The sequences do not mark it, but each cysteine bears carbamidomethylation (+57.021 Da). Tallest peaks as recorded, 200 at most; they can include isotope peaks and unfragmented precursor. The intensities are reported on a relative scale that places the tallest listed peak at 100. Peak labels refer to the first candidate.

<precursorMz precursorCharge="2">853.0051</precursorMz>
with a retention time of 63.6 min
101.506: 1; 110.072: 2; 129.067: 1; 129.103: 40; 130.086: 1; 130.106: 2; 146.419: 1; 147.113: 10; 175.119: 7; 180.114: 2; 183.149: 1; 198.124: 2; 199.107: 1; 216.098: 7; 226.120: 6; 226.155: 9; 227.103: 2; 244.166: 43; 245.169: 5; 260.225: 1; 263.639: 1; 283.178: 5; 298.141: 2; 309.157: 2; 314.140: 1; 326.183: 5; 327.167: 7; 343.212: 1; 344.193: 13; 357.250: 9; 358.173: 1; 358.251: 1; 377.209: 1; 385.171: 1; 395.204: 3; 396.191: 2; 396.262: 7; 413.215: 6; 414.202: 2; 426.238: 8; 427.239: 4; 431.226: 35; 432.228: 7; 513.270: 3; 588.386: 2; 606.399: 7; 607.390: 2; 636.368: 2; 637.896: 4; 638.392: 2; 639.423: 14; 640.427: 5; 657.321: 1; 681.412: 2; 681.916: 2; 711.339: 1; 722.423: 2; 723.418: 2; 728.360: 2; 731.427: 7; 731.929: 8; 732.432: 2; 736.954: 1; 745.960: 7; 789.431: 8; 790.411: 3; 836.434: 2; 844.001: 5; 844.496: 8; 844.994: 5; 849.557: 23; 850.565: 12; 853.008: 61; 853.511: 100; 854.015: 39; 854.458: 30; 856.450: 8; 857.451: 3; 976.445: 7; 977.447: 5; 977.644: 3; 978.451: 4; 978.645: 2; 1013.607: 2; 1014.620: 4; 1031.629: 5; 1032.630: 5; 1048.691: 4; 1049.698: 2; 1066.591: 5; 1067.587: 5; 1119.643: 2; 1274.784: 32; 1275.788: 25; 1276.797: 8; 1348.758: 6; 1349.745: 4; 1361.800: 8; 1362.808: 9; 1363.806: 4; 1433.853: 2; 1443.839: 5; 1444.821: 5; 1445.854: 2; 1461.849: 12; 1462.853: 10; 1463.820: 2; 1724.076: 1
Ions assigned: precursor++ iso1 (853.511), precursor++ (853.008), y2 (244.166), y1-H2O (129.103), precursor++ iso2 (854.015), b4 (431.226), y12 (1274.784), y12 iso1 (1275.788), y8 (849.557), y6 (639.423), b3 (344.193), b14 (1461.849), y8 iso1 (850.565), y1 (147.113), b14 iso1 (1462.853), y3 (357.250), y2-H2O (226.155), y12 iso2 (1276.797), precursor-NH3++ (844.496), b14++ iso1 (731.929), PEAK internal (426.238), b8 (856.450), b4 iso1 (432.228), LPGK internal (396.262), b2 (216.098), b14++ (731.427), b3-NH3 (327.167), PLPGKL internal (606.399), b4-H2O (413.215), b13 (1348.758), precursor-NH3++ iso1 (844.994), b10 iso1 (1067.587), b14-NH3 (1444.821), y6 iso1 (640.427), b10 (1066.591), PGK internal (283.178), b3-H2O (326.183), precursor-H2O++ (844.001), b14-H2O (1443.839), y2 iso1 (245.169), PEAK internal iso1 (427.239), y12++ (637.896), y10 (1048.691), b8 iso1 (857.451), y9 (977.644), b4-NH3 (414.202), y13++ (681.412), b7 (728.360), b14-H2O++ (722.423), y9 iso1 (978.645), y1-H2O iso1 (130.106), PEA internal (298.141), PE internal (227.103), y13++ iso1 (681.916), a14 (1433.853), b14++ iso2 (732.432), PEAKPL internal (636.368), y10 iso1 (1049.698), y12++ iso1 (638.392), PE-CO internal (199.107), y1-NH3 (130.086), SPEA internal (385.171), y3 iso1 (358.251), b6 (657.321)
Top hit: TNKSPEAKPLPGKLPK
Certainty: high
PTMs: none | Share of listed intensity explained: 81% | Protein: 28S rRNA (cytosine(4447)-C(5))-methyltransferase (NOP2, P46087) | Location: 64-79 | Taxon: Homo sapiens

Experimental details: Taxonomy: Homo sapiens. Experimental condition: material: cell line; strain: PEO1. The protein sample was treated with trypsin for digestion. The fragments were produced by HCD.